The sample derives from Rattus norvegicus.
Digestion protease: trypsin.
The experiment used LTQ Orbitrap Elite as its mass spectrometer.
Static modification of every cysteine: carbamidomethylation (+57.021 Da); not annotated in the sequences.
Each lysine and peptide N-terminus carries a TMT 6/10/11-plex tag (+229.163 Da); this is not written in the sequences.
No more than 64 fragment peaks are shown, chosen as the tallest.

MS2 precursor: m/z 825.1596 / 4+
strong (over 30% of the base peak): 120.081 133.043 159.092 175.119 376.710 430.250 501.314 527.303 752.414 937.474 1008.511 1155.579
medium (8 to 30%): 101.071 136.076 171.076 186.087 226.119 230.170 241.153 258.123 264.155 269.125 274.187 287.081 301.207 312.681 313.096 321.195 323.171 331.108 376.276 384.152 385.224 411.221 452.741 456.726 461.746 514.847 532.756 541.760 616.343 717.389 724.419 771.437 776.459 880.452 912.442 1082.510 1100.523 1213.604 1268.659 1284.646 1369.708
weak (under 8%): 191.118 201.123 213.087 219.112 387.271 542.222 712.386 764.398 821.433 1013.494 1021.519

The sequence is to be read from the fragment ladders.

The precursor appears at m/z 825.1596 with charge 4+; its neutral mass is 3296.609 Da.

y ions, from the C-terminus, starting at water plus a proton (19.018):
y1 175.119: +156.101 = R
y2 274.187: +99.068 = V
y3 387.271: +113.084 = L/I
y4 501.314: +114.043 = N
y5 616.343: +115.029 = D
y6 717.389: +101.046 = T
y7 880.452: +163.063 = Y
y8 937.474: +57.022 = G
y9 1008.511: +71.037 = A
y10 1155.579: +147.068 = F
y11 1268.659: +113.080 = L/I
y12 1369.708: +101.049 = T
Step from the final y ion to the whole peptide (MH+): 1927.91 = an unassigned stretch

With a proton (1.007) as the starting point, the b ladder from the N-terminus reads:
b1 301.207: +300.200 = A with the terminal +229.16
b2 430.250: +129.043 = E
b3 527.303: +97.053 = P
b5 752.414: +225.111 = a mass that would fit P + Q
b6 912.442: +160.028 = C(+57.02)
b7 1013.494: +101.052 = T
b8 1100.523: +87.029 = S
b9 1213.604: +113.081 = L/I
b10 1284.646: +71.042 = A

b 1284.646 plus y 1369.708 differs from the neutral mass plus two protons by 644.27 = an unassigned stretch

Result: AEP[225.111]CTSLA[644.27]TLFAGYTDNLVR, incomplete where a mass is shown. Leu and Ile weigh the same, so both are written L.

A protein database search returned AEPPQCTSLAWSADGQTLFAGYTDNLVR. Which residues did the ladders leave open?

225.111 Da is PQ, whose residues add up to 225.111.
644.27 Da is WSADGQ, whose residues add up to 644.255.
Calculated mass 3296.597 Da; observed 3296.609 Da.

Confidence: 0.99
Explained peaks: 101.07 is immonium Q | 120.08 is immonium F | 133.04 is immonium C(cam) | 136.08 is immonium Y | 159.09 is immonium W | 175.12 is y1 | 186.09 is internal GQ | 191.12 is internal FA-28 | 201.12 is internal SL | 219.11 is internal FA | 226.12 is internal PQ | 230.17 is intact tag | 258.12 is internal AW | 274.19 is y2 | 301.21 is b1 | 323.17 is internal PPQ | 387.27 is y3 | 430.25 is b2 | 501.31 is y4 | 527.30 is b3 | 616.34 is y5 | 717.39 is y6 | 724.42 is a5 | 752.41 is b5 | 880.45 is y7 | 912.44 is b6 | 937.47 is y8 | 1008.51 is y9 | 1013.49 is b7 | 1082.51 is b8-18 | 1100.52 is b8 | 1155.58 is y10 | 1213.60 is b9 | 1268.66 is y11 | 1284.65 is b10 | 1369.71 is y12